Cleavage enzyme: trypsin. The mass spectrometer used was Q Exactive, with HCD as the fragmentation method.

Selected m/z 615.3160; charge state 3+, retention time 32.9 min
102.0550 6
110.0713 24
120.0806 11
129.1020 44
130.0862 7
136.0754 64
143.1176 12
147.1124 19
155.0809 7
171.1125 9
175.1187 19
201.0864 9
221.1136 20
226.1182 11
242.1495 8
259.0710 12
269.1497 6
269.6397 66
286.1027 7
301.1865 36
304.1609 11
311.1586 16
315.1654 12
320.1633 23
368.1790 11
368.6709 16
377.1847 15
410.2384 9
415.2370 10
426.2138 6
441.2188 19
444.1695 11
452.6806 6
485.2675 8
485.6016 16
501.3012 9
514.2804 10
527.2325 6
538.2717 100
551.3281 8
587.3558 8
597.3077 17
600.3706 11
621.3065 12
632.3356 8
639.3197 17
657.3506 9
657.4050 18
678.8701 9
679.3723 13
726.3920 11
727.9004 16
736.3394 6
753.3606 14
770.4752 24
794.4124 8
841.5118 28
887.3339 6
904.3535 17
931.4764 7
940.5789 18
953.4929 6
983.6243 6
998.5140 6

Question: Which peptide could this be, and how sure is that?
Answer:
1. KTTGLVGLAVC(+47.98)NTPHER (good, 90%)

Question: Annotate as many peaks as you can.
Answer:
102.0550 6 immonium E
110.0713 24 immonium H
120.0806 11 unknown
129.1020 44 unknown
130.0862 7 unknown
136.0754 64 unknown
143.1176 12 int. GL-CO
147.1124 19 unknown
155.0809 7 unknown
171.1125 9 int. GL
175.1187 19 y1
201.0864 9 unknown
221.1136 20 y3++
226.1182 11 unknown
242.1495 8 b5-H2O++
259.0710 12 unknown
269.1497 6 unknown
269.6397 66 y4++
286.1027 7 unknown
301.1865 36 unknown
304.1609 11 y2
311.1586 16 y5-H2O++
315.1654 12 unknown
320.1633 23 y5++
368.1790 11 y6-H2O++
368.6709 16 y6-NH3++
377.1847 15 y6++
410.2384 9 unknown
415.2370 10 unknown
426.2138 6 unknown
441.2188 19 y3
444.1695 11 y7-NH3++
452.6806 6 y7++
485.2675 8 unknown
485.6016 16 unknown
501.3012 9 b5
514.2804 10 unknown
527.2325 6 unknown
538.2717 100 y4
551.3281 8 unknown
587.3558 8 unknown
597.3077 17 unknown
600.3706 11 b6
621.3065 12 y5-H2O
632.3356 8 unknown
639.3197 17 y5
657.3506 9 unknown
657.4050 18 unknown
678.8701 9 unknown
679.3723 13 unknown
726.3920 11 unknown
727.9004 16 unknown
736.3394 6 y6-NH3
753.3606 14 y6
770.4752 24 b8
794.4124 8 unknown
841.5118 28 b9
887.3339 6 y7-NH3
904.3535 17 y7
931.4764 7 unknown
940.5789 18 b10
953.4929 6 unknown
983.6243 6 unknown
998.5140 6 unknown

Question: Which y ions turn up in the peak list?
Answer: y1, y2, y3, y4, y5, y6 and y7.

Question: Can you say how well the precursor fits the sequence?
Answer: The mass error is +0.2 ppm, as the calculated m/z is 615.3159.

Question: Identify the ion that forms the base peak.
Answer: It is y4 at m/z 538.2717: the last 4 residues (PHER), charge 1+.

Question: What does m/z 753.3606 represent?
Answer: At m/z 753.3606 the ion is y6, which denotes the last 6 residues (NTPHER), charge 1+.